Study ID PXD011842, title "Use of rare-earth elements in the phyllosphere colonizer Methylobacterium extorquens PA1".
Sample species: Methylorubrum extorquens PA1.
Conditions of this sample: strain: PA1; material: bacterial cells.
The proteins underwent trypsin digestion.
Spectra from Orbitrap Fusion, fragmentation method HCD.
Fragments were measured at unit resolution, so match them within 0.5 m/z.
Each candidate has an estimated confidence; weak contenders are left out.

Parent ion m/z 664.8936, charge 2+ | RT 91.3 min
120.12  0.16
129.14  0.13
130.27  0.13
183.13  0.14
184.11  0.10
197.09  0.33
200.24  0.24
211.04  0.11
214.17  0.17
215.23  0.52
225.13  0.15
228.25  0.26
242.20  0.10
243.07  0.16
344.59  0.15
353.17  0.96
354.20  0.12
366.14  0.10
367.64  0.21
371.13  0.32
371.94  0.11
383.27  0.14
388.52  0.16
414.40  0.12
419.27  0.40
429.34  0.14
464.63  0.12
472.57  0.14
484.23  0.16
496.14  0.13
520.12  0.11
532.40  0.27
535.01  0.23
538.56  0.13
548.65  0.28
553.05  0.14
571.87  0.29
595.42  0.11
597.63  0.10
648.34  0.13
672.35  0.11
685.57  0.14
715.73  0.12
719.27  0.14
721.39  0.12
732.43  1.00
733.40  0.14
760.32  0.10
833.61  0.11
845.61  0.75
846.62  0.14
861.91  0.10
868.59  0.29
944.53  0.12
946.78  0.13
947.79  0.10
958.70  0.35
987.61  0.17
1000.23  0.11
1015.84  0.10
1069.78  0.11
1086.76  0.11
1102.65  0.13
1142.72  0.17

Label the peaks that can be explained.
y1-H2O 129.14, a2 215.23, b2-H2O 225.13, b2 243.07, b3-H2O 353.17, b3 371.13, b3 isotope 371.94, y4 419.27, b4 484.23, y5 532.40, b5 597.63, y7 732.43, y7 isotope 733.40, y8 845.61, y8 isotope 846.62, y9 958.70, y10 1086.76

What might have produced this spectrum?
ELQILSLLSQGK
Assignment confidence: secure

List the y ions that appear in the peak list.
y4, y5, y7, y8, y9 and y10.

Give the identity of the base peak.
At m/z 732.43 the ion is y7, which denotes the last 7 residues (SLLSQGK), charge 1+.

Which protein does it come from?
Response regulator transcription factor (KEC54_23205, A0AAX3WFF5), residues 167 to 178 (other genes whose proteins hold it: 2).